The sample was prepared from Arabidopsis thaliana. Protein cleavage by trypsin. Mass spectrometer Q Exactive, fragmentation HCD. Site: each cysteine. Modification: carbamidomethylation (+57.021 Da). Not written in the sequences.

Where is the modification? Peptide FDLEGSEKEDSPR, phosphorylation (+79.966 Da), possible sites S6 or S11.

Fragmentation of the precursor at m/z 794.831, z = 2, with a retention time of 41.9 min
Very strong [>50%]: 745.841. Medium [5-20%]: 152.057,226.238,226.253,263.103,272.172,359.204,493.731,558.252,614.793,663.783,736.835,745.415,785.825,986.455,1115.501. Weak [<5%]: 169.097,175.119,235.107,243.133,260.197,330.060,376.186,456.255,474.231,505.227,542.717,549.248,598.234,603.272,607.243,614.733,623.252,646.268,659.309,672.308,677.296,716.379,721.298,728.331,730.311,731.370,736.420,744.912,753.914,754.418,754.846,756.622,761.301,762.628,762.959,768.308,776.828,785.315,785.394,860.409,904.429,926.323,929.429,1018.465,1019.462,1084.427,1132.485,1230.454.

The peptide is FDLEGS(ph)EKEDSPR; the site is S6. Ion evidence (y3 at 359.204, y5 at 603.272 and y6 at 731.370) fits S6, not S11.

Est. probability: 0.99
Marked peaks: {"175.12": "y1", "235.11": "a2", "243.13": "int. LE", "263.10": "b2", "272.17": "y2", "359.20": "y3", "376.19": "b3", "474.23": "y4", "493.73": "y9-98^2", "505.23": "b4", "542.72": "y9^2", "558.25": "y10-98^2", "598.23": "y10-18^2", "603.27": "y5", "607.24": "y10^2", "614.79": "y11-98^2", "663.78": "y11^2", "672.31": "y12-98^2", "721.30": "y12^2", "731.37": "y6", "745.84": "prec-98^2", "785.83": "prec-18^2", "860.41": "y7", "929.43": "y8-98", "986.46": "y9-98", "1084.43": "y9", "1115.50": "y10-98", "1132.49": "b10-98", "1230.45": "b10"}